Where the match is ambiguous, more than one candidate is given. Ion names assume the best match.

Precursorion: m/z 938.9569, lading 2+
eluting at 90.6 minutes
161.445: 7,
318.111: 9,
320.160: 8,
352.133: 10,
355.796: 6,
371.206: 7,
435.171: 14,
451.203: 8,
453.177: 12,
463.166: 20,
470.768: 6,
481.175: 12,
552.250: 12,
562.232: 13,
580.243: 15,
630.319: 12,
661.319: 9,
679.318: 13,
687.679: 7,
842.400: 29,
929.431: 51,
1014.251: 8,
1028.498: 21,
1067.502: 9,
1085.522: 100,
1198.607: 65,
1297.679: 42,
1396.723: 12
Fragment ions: 1085.522 = y11+, 1198.607 = y12+, 929.431 = y9+, 1297.679 = y13+, 842.400 = y8+, 1028.498 = y10+, 463.166 = b4-H2O+, 580.243 = b5+, 562.232 = b5-H2O+, 679.318 = b6+, 481.175 = b4+, 453.177 = a4+, 630.319 = y6+, 552.250 = a5+, 352.133 = int(MGY), 318.111 = b3+, 1067.502 = y11-H2O+, 320.160 = int(GYV), 451.203 = int(MGYV), 371.206 = y3+
Proposed peptides:
* EMGYVVIGVSPDSTASHK | 0.99
Molecular formula: C81H129N21O28S | Protein's organism: Aquifex aeolicus

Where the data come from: This sample is of Aquifex aeolicus origin. Recorded for this sample: strain: VF5; material: cells; medium: SME mineral medium with thiosulfate under H2/CO2; time: late exponential phase; extract: total protein extract (5% SDS), S-Trap digestion. Enzyme used for proteolysis: trypsin. Measured on Q Exactive (HCD).